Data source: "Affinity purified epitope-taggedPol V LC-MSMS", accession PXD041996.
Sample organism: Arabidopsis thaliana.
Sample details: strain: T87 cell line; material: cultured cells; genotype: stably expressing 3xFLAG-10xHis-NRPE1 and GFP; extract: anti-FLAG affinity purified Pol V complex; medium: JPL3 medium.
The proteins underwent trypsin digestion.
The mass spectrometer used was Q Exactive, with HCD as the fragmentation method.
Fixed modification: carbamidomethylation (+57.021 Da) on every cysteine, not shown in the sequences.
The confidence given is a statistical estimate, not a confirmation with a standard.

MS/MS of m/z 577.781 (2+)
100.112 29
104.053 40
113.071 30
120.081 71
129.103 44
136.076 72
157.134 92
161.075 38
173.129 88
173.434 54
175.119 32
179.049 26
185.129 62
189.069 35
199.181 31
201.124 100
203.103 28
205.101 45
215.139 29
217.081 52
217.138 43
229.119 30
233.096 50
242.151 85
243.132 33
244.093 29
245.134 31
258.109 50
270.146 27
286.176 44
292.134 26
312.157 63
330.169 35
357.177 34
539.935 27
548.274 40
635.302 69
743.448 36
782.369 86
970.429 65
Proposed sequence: LAGMFSGTQDK, confident
Modified residues: none | Formula: C49H79N13O17S | Calculated monoisotopic mass: 1153.5438 Da | Backbone bonds with an ion: 5 of 10 | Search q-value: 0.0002 | Taxon: Arabidopsis thaliana | Precursor neutral mass: 1153.547 Da | Order not shown by the fragments: L1-A2, G7-K11
Peak assignments: M immonium (104.05), F immonium (120.08), y1-18 (129.10), a2 (157.13), b2 (185.13), b3 (242.15), y5 (548.27), y6 (635.30), y7 (782.37), y9 (970.43)